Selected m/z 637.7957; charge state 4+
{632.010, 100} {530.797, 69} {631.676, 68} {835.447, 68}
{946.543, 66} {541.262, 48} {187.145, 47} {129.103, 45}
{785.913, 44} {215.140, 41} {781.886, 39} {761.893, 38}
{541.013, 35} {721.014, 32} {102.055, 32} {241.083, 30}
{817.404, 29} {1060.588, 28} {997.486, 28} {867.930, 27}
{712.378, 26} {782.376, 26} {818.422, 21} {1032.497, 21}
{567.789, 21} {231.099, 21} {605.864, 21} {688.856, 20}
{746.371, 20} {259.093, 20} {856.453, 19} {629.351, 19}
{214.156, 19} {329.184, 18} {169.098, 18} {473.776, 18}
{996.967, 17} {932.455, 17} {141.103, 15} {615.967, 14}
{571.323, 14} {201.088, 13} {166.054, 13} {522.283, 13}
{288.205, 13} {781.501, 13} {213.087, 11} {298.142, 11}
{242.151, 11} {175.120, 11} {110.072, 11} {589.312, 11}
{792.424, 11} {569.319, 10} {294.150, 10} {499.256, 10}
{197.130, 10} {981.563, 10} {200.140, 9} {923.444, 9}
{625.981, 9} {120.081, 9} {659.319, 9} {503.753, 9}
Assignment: EEEPAEETAADLEHADLEHKER (prob. 0.99)
PTMs: none; Calculated mass: 2547.1361 Da; Error: +6.9 ppm; Share of listed intensity explained: 31%; Residues whose order the peaks leave open: L12-E13, A15-E18, H19-E21
Ions assigned:
{632.010, 100} [unknown] {530.797, 69} [unknown] {631.676, 68} [unknown] {835.447, 68} [unknown]
{946.543, 66} [unknown] {541.262, 48} [y19++++ 13C] {187.145, 47} [unknown] {129.103, 45} [unknown]
{785.913, 44} [unknown] {215.140, 41} [unknown] {781.886, 39} [y13++] {761.893, 38} [unknown]
{541.013, 35} [y19++++] {721.014, 32} [y19+++] {102.055, 32} [a1] {241.083, 30} [b2-H2O]
{817.404, 29} [y14++] {1060.588, 28} [unknown] {997.486, 28} [unknown] {867.930, 27} [y15++]
{712.378, 26} [unknown] {782.376, 26} [unknown] {818.422, 21} [unknown] {1032.497, 21} [y18++]
{567.789, 21} [y9++] {231.099, 21} [a2] {605.864, 21} [unknown] {688.856, 20} [y11++]
{746.371, 20} [y12++] {259.093, 20} [b2] {856.453, 19} [unknown] {629.351, 19} [unknown]
{214.156, 19} [unknown] {329.184, 18} [unknown] {169.098, 18} [unknown] {473.776, 18} [unknown]
{996.967, 17} [y17++] {932.455, 17} [y16++] {141.103, 15} [unknown] {615.967, 14} [unknown]
{571.323, 14} [unknown] {201.088, 13} [unknown] {166.054, 13} [unknown] {522.283, 13} [unknown]
{288.205, 13} [unknown] {781.501, 13} [unknown] {213.087, 11} [unknown] {298.142, 11} [int EPA]
{242.151, 11} [unknown] {175.120, 11} [y1] {110.072, 11} [imm H] {589.312, 11} [unknown]
{792.424, 11} [unknown] {569.319, 10} [y4] {294.150, 10} [unknown] {499.256, 10} [y8++]
{197.130, 10} [unknown] {981.563, 10} [unknown] {200.140, 9} [unknown] {923.444, 9} [y16-H2O++]
{625.981, 9} [unknown] {120.081, 9} [unknown] {659.319, 9} [unknown] {503.753, 9} [unknown]

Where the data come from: Material from Acididesulfobacillus acetoxydans was analysed. Enzyme used for proteolysis: trypsin. Tandem mass spectra were obtained on Orbitrap Exploris 480 by means of HCD fragmentation.